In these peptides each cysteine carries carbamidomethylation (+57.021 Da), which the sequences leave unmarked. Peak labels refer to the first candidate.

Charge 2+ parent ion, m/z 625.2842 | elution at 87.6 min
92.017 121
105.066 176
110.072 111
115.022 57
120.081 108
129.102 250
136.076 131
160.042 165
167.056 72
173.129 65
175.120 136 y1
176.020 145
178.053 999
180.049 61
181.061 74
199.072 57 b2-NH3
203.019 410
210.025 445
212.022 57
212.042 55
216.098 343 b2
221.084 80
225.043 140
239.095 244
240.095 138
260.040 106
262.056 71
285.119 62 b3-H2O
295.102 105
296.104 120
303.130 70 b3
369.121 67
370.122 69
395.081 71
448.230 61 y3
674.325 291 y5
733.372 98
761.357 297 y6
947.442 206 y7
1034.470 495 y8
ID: SQSWSPESWR (very high, 99%)
Formula: C55H76N16O18 | Calculated mass: 1248.5523 Da | Matched intensity: 30% | Cleavages seen: 6 of 9 | Measured neutral mass: 1248.554 Da | Residues whose order the peaks leave open: S1-Q2, P6-E7, S8-W9

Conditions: Sample from Pseudomonas aeruginosa PAO1. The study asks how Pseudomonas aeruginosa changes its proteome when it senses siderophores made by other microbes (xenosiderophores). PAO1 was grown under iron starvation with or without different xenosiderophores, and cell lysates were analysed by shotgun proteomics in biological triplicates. Sample conditions: strain: PAO1; material: cell lysate; medium: iron-starvation medium. enzyme=trypsin. The spectra were recorded on Q Exactive.